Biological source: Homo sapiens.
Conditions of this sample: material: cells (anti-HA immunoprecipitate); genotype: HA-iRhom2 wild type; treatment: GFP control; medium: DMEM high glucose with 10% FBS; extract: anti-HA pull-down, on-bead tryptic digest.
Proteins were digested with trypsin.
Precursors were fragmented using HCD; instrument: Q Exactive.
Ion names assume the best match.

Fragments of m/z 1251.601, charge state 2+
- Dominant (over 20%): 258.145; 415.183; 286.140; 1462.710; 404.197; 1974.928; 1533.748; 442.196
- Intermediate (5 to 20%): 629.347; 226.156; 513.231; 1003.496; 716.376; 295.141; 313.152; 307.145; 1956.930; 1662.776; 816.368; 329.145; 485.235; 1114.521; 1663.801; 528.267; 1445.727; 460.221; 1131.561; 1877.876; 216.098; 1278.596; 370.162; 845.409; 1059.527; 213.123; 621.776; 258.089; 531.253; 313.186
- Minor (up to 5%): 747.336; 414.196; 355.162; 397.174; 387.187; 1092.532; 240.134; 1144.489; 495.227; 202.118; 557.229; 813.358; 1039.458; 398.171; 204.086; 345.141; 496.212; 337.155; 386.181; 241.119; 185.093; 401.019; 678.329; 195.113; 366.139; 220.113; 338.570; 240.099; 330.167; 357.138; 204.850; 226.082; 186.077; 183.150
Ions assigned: 185.093 -> int(PS), 216.098 -> int(SQ), 226.156 -> int(PK), 258.145 -> a2, 286.140 -> b2, 295.141 -> int(PSQ-H2O), 307.145 -> y2, 313.152 -> int(PSQ), 313.186 -> int(SPK), 329.145 -> int(QEA), 345.141 -> int(SQE), 387.187 -> a3, 397.174 -> b3-H2O, 404.197 -> y3, 415.183 -> b3, 442.196 -> int(PSQE), 460.221 -> int(PSFQ), 513.231 -> int(PSQEA), 528.267 -> b4, 629.347 -> y5, 716.376 -> y6, 845.409 -> y7, 1003.496 -> y9, 1114.521 -> y10-NH3, 1131.561 -> y10, 1278.596 -> y11, 1462.710 -> y13, 1533.748 -> y14, 1662.776 -> y15, 1877.876 -> y17, 1956.930 -> y18-H2O, 1974.928 -> y18
Possible identities: {"(cam)-DLELPSQEAPSFQGTESPKPC(cam)K": "speculative, 35%", "D(cam)LELPSQEAPSFQGTESPKPC(cam)K": "speculative, 35%"}
Positional isomers that this scan does not fully resolve.
Observed mass: 2501.187 Da